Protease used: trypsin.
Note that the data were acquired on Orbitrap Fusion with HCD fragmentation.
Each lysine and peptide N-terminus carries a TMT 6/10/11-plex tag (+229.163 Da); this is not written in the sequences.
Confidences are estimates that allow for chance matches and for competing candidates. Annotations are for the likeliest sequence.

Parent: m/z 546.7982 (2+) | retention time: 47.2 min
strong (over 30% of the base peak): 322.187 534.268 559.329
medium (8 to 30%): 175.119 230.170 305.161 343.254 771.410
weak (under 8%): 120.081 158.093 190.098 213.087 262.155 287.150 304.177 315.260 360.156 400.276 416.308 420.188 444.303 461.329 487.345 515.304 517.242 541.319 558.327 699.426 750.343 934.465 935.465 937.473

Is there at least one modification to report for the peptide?
Nope.

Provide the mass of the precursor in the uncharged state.
Taking the proton mass 1.00728 off the m/z and then multiplying by 2 gives 1091.582 Da.

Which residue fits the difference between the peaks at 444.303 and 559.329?
A residue mass of 115.027, that of aspartate (D), matches the observed gap of 115.026.

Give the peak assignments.
175.119 = y1 +R, 322.187 = y2 +F, 534.268 = y4 +PD, 750.343 = y6 +TD, 343.254 = b1 +L, 444.303 = b2 +T, 559.329 = b3 +D, 771.410 = b5 +PD, 158.093 = y1-NH3, 304.177 = y2-H2O, 305.161 = y2-NH3, 420.188 = y3-NH3, 517.242 = y4-NH3, 541.319 = b3-H2O, 315.260 = a1, 416.308 = a2, 213.087 = int DP, 360.156 = int PDF, 120.081 = immonium F, 230.170 = tag ion

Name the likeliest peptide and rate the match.
  LTDPDFR (99%)

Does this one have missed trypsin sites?
There are none.